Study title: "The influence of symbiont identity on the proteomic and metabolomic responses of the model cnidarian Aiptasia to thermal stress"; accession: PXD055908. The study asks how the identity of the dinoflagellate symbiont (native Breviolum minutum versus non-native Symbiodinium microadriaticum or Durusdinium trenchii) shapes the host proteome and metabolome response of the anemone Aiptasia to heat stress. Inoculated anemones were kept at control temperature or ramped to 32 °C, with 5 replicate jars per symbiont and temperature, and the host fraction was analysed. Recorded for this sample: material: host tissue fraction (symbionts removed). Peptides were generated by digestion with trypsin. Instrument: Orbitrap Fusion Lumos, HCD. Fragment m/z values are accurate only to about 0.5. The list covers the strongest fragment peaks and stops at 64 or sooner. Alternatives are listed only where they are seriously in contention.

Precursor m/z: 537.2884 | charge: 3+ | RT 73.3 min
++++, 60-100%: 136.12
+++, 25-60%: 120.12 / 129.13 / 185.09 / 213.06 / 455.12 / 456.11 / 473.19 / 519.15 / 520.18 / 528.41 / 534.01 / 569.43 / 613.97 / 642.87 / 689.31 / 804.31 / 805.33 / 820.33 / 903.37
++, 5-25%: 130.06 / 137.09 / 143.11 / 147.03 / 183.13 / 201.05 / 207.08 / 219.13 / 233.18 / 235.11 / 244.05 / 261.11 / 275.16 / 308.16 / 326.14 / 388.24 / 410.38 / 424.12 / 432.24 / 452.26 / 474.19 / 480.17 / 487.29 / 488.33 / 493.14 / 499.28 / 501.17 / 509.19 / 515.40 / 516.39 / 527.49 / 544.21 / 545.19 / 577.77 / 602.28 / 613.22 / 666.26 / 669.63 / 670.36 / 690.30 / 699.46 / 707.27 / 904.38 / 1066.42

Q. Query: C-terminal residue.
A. K, that is, lysine.

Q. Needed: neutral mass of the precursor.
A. 1608.843 Da [(m/z − 1.00728) × 3].

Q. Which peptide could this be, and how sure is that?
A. DPLFAYVDSDVLKK, 0.99

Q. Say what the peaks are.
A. 147.03 is y1, 275.16 is y2, 388.24 is y3, 487.29 is y4, 602.28 is y5, 689.31 is y6, 804.31 is y7, 903.37 is y8, 1066.42 is y9, 534.01 is y9^2+, 569.43 is y10^2+, 642.87 is y11^2+, 699.46 is y12^2+, 213.06 is b2, 326.14 is b3, 473.19 is b4, 544.21 is b5, 707.27 is b6, 129.13 is y1-H2O, 455.12 is b4-H2O, 185.09 is a2, 452.26 is y8^2+ or b8-H2O^2+, 120.12 is F immonium, 136.12 is Y immonium, 805.33 is y7 13C, 904.38 is y8 13C

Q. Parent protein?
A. Uridylate-specific endoribonuclease (A0A913YA47), residues 53 to 66.